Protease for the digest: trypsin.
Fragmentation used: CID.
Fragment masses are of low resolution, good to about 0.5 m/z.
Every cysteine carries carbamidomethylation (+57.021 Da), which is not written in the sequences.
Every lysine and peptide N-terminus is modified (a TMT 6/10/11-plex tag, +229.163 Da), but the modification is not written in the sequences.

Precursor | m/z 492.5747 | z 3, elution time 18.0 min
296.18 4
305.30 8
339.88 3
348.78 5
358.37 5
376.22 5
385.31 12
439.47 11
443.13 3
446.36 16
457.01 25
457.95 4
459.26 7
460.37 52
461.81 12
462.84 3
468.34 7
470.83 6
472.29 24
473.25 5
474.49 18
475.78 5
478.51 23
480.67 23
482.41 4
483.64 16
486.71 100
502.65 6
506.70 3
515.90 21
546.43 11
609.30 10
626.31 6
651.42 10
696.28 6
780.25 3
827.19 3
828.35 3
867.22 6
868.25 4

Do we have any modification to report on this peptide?
Nope.

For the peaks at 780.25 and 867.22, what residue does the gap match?
Difference 86.97, in line with serine (S) (residue mass 87.03).

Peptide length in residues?
It has 11 residues.

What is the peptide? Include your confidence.
1. TDCSSSHSPIR: very high

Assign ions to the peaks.
305.30 is y5 2+, 348.78 is y6 2+, 385.31 is y3, 446.36 is b2, 472.29 is y4, 473.25 is y4 isotope, 486.71 is precursor-H2O 3+, 502.65 is b7 2+, 515.90 is y9 2+, 546.43 is b8 2+, 609.30 is y5, 651.42 is b10 2+, 696.28 is y6, 780.25 is b5, 867.22 is b6, 868.25 is b6 isotope

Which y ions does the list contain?
y3, y4, y5, y6 and y9.

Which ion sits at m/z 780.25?
m/z 780.25 is identified as b5, representing the first 5 residues (TDCSS), charge 1+.